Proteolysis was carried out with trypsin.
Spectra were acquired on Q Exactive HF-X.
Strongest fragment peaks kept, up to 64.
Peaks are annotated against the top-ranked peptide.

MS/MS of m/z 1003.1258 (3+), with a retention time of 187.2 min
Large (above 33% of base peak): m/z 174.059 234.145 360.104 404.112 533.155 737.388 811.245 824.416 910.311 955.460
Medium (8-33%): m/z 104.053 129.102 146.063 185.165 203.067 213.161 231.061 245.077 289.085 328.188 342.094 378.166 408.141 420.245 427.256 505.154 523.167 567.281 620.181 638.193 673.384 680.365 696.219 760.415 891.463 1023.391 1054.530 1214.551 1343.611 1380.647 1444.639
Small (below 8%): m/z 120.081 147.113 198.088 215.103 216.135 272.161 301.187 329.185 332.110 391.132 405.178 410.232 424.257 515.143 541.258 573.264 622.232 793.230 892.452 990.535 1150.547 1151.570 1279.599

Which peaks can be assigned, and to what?
147.113  y1+
234.145  y2+
420.245  y4+
567.281  y5+
680.365  y6+
737.388  y7+
824.416  y8+
955.460  y9+
1054.530  y10+
1214.551  y11+
1343.611  y12+
1444.639  y13+
174.059  b1+
289.085  b2+
533.155  b4+
696.219  b5+
811.245  b6+
910.311  b7+
1023.391  b8+
129.102  y1-H2O+
216.135  y2-H2O+
673.384  y7-CH4SO+
760.415  y8-CH4SO+
891.463  y9-CH4SO+
990.535  y10-CH4SO+
1279.599  y12-CH4SO+
1380.647  y13-CH4SO+
515.143  b4-H2O+
793.230  b6-H2O+
146.063  a1+
185.165  internal VI-CO
213.161  internal VI
215.103  internal DV
245.077  internal DE
272.161  internal LGT
328.188  internal DVI
329.185  internal LGTG
342.094  internal DED-H2O
360.104  internal DED
378.166  internal YDV
405.178  internal SGLM[+15.9949]
408.141  internal EDY
427.256  internal DVIV
523.167  internal DEDY
104.053  imm. M

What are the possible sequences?
[+42.0106]-MDEDYDVIVLGTGLTEC[+57.0215]VMSGLM[+15.9949]SVSK - 95%

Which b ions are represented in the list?
b1, b2, b4, b5, b6, b7 and b8.

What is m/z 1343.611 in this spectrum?
m/z 1343.611 is labelled y12+, which refers to the last 12 residues (ECVMSGLMSVSK), charge 1+.

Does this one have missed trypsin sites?
Zero.

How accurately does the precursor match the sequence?
The computed m/z is 1003.1267; the error is therefore -0.9 ppm.